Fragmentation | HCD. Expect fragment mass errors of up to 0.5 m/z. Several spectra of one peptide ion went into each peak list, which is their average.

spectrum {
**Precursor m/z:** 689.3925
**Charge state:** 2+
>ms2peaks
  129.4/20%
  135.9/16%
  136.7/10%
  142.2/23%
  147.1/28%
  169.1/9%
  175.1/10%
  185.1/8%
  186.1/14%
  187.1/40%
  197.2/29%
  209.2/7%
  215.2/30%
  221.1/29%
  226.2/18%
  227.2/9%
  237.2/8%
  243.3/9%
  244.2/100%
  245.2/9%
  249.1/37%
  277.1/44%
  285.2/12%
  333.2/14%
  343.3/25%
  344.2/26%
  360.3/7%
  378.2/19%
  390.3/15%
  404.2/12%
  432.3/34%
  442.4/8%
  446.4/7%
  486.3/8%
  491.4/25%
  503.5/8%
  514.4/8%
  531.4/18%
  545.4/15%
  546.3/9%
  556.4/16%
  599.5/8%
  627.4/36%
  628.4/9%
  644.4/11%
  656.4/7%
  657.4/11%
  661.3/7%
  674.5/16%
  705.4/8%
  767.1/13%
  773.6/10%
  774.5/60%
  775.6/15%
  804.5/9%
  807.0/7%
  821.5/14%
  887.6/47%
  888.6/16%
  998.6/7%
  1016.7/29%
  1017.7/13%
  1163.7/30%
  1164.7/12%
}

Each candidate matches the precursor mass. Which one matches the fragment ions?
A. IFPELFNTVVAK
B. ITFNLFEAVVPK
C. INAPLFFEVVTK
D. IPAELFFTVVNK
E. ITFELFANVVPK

Answer: E (ITFELFANVVPK). In terms of matched b and y ions, the counts are 2 for A, 7 for B, 4 for C, 2 for D and 12 for E.

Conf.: 99%
Annotation:
mz,ion
147.1,y1
244.2,y2
343.3,y3
442.4,y4
556.4,y5
627.4,y6
774.5,y7
887.6,y8
1016.7,y9
1163.7,y10
215.2,b2
491.4,b4
226.2,y2-H2O
998.6,y9-H2O
197.2,b2-H2O
344.2,b3-H2O
804.5,b7-H2O
187.1,a2
628.4,y6+i
775.6,y7+i
888.6,y8+i
1017.7,y9+i
1164.7,y10+i